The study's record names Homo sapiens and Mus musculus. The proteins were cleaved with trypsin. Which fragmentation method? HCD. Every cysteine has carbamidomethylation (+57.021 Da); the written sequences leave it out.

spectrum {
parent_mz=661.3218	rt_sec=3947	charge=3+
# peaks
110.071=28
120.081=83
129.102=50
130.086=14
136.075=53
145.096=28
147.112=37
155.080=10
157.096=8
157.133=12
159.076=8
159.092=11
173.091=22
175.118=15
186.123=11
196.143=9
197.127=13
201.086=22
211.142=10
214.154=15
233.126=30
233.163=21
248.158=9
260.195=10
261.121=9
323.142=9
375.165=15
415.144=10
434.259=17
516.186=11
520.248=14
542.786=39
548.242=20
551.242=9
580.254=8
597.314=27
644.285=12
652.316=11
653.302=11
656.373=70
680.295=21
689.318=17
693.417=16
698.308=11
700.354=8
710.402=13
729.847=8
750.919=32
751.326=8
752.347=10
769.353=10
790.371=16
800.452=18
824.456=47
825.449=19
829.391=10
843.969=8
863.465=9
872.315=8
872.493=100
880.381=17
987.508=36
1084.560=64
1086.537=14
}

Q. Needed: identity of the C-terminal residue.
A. K, lysine.

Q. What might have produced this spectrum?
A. TATGYGFAEPYNLYSSLK 99%

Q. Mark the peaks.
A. 147.112 (y1 +K) | 260.195 (y2 +L) | 434.259 (y4 +SS) | 597.314 (y5 +Y) | 710.402 (y6 +L) | 824.456 (y7 +N) | 987.508 (y8 +Y) | 1084.560 (y9 +P) | 542.786 (y9(2+)) | 173.091 (b2 +TA) | 551.242 (b6) | 698.308 (b7 +F) | 769.353 (b8 +A) | 129.102 (y1-H2O) | 130.086 (y1-NH3) | 155.080 (b2-H2O) | 680.295 (b7-H2O) | 751.326 (b8-H2O) | 880.381 (b9-H2O) | 145.096 (a2) | 159.076 (int. TG) | 201.086 (int. AE) | 233.126 (int. PY-CO) | 261.121 (int. PY) | 375.165 (int. PYN) | 120.081 (Imm-F) | 136.075 (Imm-Y)